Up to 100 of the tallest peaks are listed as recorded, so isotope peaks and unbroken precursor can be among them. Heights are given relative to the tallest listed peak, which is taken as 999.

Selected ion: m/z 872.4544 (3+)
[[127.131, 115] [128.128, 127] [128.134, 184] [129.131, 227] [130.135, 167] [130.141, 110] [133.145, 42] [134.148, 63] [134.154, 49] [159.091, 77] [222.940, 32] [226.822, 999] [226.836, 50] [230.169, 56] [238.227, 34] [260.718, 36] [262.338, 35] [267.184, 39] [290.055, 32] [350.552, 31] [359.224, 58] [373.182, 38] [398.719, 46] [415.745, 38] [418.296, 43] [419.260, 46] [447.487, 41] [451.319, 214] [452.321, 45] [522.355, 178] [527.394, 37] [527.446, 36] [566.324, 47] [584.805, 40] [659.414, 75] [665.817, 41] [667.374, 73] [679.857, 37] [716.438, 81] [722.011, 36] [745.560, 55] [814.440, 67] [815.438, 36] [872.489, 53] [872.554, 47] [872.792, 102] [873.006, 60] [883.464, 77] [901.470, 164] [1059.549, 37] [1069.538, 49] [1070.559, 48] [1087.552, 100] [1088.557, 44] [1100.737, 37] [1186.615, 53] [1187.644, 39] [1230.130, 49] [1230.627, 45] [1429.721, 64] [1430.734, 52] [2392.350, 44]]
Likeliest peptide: [TMTpro]-NFTFSWVAGDLDQNGHAK[TMTpro]
P(correct): 0.99
Mods: a TMTpro tag on the N-terminus and a TMTpro tag on K18
Molecular formula: C106[13C]14H177N27[15N]4O34
Calculated mass: 2614.3425 Da
Precursor mass error: -0.4 ppm
Backbone bonds with an ion: 14 of 17
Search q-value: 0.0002
Protein match: Uncharacterized protein (Bd2463, Q6MKD6)
Position in protein: 87-104
Precursor neutral mass: 2614.341 Da
Annotation:
reporter ion: 129.131
y1: 451.319
reporter ion: 128.134
y2: 522.355
reporter ion: 130.135
b5: 901.470
reporter ion: 128.128
reporter ion: 127.131
reporter ion: 130.141
b6: 1087.552
y4: 716.438
immonium W: 159.091
b5-H2O: 883.464
y3: 659.414
b3: 667.374
b4: 814.440
b10: 1429.721
reporter ion: 134.148
b7: 1186.615
b10 iso1: 1430.734
b6-H2O: 1069.538
reporter ion: 134.154
b2: 566.324
b1: 419.260
y1 iso1: 452.321
b6 iso1: 1088.557
reporter ion: 133.145
y5++: 415.745
y10++: 679.857
b4 iso1: 815.438

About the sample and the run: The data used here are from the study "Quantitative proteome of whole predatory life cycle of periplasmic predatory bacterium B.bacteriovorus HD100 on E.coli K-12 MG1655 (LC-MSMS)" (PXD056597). Source species: Bdellovibrio bacteriovorus HD100. The digestion used trypsin. The data come from Orbitrap Fusion Lumos.